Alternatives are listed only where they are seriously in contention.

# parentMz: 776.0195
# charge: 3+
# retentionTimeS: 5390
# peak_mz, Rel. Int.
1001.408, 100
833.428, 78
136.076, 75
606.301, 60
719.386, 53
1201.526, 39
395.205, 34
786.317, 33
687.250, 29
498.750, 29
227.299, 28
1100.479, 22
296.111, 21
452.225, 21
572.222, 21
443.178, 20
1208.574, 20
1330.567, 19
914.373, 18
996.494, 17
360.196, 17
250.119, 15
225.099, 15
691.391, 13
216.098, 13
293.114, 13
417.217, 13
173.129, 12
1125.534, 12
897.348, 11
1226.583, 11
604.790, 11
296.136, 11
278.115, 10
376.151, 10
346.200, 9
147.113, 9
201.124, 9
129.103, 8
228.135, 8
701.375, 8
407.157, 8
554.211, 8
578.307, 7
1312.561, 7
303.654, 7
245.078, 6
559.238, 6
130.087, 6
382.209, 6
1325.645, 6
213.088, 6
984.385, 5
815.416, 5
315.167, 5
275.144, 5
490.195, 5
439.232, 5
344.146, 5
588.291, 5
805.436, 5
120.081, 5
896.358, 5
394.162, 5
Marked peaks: y1 +K at 147.113, y2 +C[Methylthio] at 296.111, y3 +F at 443.178, y4 +E at 572.222, y5 +D at 687.250, y6 +V at 786.317, y7 +Q at 914.373, y8 +S at 1001.408, y9 +V at 1100.479, y10 +T at 1201.526, y11 +E at 1330.567, b2 +HS at 225.099, b3 +A at 296.136, b4 +V at 395.205, b5 +G at 452.225, b6++ +P at 275.144, b7 +G at 606.301, b7++ at 303.654, b8 +I at 719.386, b8++ at 360.196, b9 +N at 833.428, b9++ at 417.217, b10 +Y at 996.494, b10++ at 498.750, b11 +E at 1125.534, b12 +T at 1226.583, b13 +V at 1325.645, y1-H2O at 129.103, y1-NH3 at 130.087, y4-H2O at 554.211, y7-H2O at 896.358, y7-NH3 at 897.348, y8-NH3 at 984.385, y11-H2O at 1312.561, b7-H2O at 588.291, b8-H2O at 701.375, b9-H2O at 815.416, b12-H2O at 1208.574, b12-H2O++ at 604.790, a7 at 578.307, a8 at 691.391, a9 at 805.436, TV-CO internal at 173.129, TV internal at 201.124, SQ internal at 216.098, IN internal at 228.135, DE internal at 245.078, NY-CO internal at 250.119, NY internal at 278.115, YE internal at 293.114, VSQ internal at 315.167, VDE internal at 344.146, YET-H2O internal at 376.151, PGIN internal at 382.209, YET internal at 394.162, NYE internal at 407.157, Imm-F at 120.081, Imm-Y at 136.076
Best match: HSAVGPGINYETVSQVDEFC[Methylthio]K - 99%
Theoretical neutral mass: 2325.0406 Da
Precursor error: -1.7 ppm
Backbone bonds with an ion: 19 of 20
Specificity: one end was not made by the enzyme
Residues whose order the peaks leave open: H1-S2

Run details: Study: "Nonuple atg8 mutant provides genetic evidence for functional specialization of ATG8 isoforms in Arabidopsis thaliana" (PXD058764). The sample comes from Arabidopsis thaliana. Recorded for this sample: strain: Col-0; material: seedlings, 7-day-old; extract: streptavidin pull-down of biotinylated proteins, on-bead trypsin digest. Enzyme used for proteolysis: trypsin. Run on Orbitrap Exploris 480, fragmented with HCD.